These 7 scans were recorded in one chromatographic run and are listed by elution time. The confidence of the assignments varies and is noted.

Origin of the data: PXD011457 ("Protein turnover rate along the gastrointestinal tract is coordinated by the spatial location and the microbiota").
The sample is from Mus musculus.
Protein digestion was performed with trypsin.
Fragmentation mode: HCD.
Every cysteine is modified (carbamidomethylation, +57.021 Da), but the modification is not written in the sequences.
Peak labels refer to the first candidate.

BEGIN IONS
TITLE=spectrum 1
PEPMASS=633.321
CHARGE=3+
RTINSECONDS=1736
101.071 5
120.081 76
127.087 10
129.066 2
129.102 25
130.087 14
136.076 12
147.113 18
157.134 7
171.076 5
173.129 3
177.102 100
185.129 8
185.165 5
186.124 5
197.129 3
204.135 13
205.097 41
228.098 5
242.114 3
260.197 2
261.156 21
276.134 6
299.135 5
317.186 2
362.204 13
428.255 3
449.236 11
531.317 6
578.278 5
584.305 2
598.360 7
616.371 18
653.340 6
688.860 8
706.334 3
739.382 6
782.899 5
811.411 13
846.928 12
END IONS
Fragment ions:
mz,ion
147.113,y1
204.135,y2
261.156,y3
362.204,y4
449.236,y5
578.278,y6
706.334,y7
653.340,y13²⁺
688.860,y14²⁺
739.382,y15²⁺
782.899,y16²⁺
811.411,y17²⁺
846.928,y18²⁺
205.097,b2
276.134,b3
129.102,y1-H2O
130.087,y1-NH3
186.124,y2-H2O
177.102,a2
129.066,AG internal
157.134,AL-CO internal
185.129,AL internal
101.071,imm(Q)
120.081,imm(F)
Leading candidate: GFAGSTALSRSGVQESTGGK selected as M+1, 0.99

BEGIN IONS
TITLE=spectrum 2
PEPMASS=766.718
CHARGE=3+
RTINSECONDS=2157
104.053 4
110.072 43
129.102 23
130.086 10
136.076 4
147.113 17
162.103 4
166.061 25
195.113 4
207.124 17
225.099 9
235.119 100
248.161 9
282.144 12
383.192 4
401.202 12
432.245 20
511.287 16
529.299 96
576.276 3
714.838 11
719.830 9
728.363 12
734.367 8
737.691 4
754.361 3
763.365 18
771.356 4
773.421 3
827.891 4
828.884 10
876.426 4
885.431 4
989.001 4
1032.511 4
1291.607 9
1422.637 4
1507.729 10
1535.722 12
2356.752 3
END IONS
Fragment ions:
mz,ion
147.113,y1
248.161,y2
432.245,y4
529.299,y5
773.421,y7
989.001,y18²⁺
1032.511,y19²⁺
734.367,y20³⁺
235.119,b2
763.365,b14²⁺
828.884,b15²⁺
885.431,b16²⁺
129.102,y1-H2O
130.086,y1-NH3
511.287,y5-H2O
576.276,b11-H2O²⁺
754.361,b14-H2O²⁺
876.426,b16-H2O²⁺
207.124,a2
195.113,PP internal
225.099,HS internal
282.144,PPS internal
383.192,PPST internal
104.053,imm(M)
110.072,imm(H)
Leading candidate: PHSTSTVRESSLQDMLPPSTK, 0.90

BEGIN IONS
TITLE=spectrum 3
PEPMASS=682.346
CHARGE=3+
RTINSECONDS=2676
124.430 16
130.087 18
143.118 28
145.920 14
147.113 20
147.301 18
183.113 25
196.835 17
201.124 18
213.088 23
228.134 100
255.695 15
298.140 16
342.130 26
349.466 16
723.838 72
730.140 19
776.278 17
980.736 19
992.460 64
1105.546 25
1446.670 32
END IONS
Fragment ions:
mz,ion
147.113,y1
992.460,y8
1105.546,y9
1446.670,y12
723.838,y12²⁺
228.134,b2
130.087,y1-NH3
183.113,VT-H2O internal
201.124,VT internal
213.088,PD internal
342.130,PDE internal
Leading candidate: INVTGIPDELSEEQTRDK selected as M+1, 0.90

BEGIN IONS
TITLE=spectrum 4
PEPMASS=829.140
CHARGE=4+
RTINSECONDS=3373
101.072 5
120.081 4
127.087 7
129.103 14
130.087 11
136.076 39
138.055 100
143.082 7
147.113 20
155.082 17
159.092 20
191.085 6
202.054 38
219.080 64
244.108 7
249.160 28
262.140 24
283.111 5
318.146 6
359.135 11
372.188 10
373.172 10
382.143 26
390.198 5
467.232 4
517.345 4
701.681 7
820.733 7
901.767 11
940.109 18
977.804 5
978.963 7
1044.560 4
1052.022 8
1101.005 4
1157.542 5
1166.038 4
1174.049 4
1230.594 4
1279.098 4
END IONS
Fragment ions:
mz,ion
147.113,y1
262.140,y2
390.198,y3
1052.022,y18²⁺
701.681,y18³⁺
1174.049,y20²⁺
1230.594,y21²⁺
820.733,y21³⁺
901.767,y23³⁺
940.109,y24³⁺
977.804,y25³⁺
219.080,b2
382.143,b3
129.103,y1-H2O
130.087,y1-NH3
372.188,y3-H2O
373.172,y3-NH3
155.082,b2-CH4SO
318.146,b3-CH4SO
191.085,a2
244.108,GW internal
359.135,DGW internal
101.072,imm(Q)
136.076,imm(Y)
159.092,imm(W)
Leading candidate: AM[Oxidation]YIDGWIEDGEVRMNPPRPETSYVQDK selected as M+1, 0.90

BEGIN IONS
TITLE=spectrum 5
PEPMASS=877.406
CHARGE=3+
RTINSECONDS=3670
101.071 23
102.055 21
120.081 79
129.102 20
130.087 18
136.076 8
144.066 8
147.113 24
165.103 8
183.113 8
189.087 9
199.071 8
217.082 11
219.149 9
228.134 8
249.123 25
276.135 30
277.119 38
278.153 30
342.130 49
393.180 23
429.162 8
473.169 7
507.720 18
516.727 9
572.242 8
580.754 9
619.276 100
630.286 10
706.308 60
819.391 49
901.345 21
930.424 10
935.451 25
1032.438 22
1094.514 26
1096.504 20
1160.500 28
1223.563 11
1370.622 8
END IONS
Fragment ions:
mz,ion
147.113,y1
278.153,y2
393.180,y3
619.276,y5
706.308,y6
819.391,y7
1094.514,y9
1223.563,y10
1370.622,y11
1032.438,b8
516.727,b8²⁺
1160.500,b9
580.754,b9²⁺
630.286,b10²⁺
129.102,y1-H2O
130.087,y1-NH3
930.424,y8-NH3
901.345,b7-H2O
507.720,b8-H2O²⁺
1096.504,b9-CH4SO
572.242,b9-NH3²⁺
102.055,a1
228.134,NL internal
249.123,FE-CO internal
276.135,FQ internal
277.119,FE internal
342.130,PED internal
429.162,SPED internal
473.169,PEDM internal
101.071,imm(Q)
120.081,imm(F)
Leading candidate: ENEM[Oxidation]RENLQVFEFQLSPEDMK selected as M+1, 0.99

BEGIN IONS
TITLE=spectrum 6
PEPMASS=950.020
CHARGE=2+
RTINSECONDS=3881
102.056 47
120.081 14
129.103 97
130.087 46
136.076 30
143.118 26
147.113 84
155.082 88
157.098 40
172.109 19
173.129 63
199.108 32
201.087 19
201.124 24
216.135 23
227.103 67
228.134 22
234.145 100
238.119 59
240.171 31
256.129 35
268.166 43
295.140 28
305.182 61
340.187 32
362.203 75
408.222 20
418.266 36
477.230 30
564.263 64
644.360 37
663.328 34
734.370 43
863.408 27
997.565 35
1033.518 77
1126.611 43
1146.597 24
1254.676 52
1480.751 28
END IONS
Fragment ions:
mz,ion
147.113,y1
234.145,y2
305.182,y3
418.266,y4
644.360,y6
201.124,b2
997.565,b9
1126.611,b10
1254.676,b11
129.103,y1-H2O
130.087,y1-NH3
216.135,y2-H2O
173.129,a2
340.187,PEL internal
102.056,imm(E)
Leading candidate: SLDDALRLIEQPELASK selected as M+1, 0.99

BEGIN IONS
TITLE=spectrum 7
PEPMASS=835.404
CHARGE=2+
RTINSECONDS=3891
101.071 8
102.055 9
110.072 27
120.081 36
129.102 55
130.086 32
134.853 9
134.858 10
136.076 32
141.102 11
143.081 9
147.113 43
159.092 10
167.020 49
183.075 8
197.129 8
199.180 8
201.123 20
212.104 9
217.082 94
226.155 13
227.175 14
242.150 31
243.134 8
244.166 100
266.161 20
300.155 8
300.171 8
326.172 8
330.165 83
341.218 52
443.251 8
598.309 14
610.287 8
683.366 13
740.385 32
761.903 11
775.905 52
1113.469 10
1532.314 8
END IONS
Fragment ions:
mz,ion
147.113,y1
244.166,y2
1113.469,y9
217.082,b2
330.165,b3
443.251,b4
129.102,y1-H2O
130.086,y1-NH3
226.155,y2-H2O
199.180,LL-CO internal
227.175,LL internal
243.134,EL internal
300.155,LAD internal
102.055,imm(E)
120.081,imm(F)
136.076,imm(Y)
Leading candidate: SELLLADYFEEDPK selected as M+1, 0.75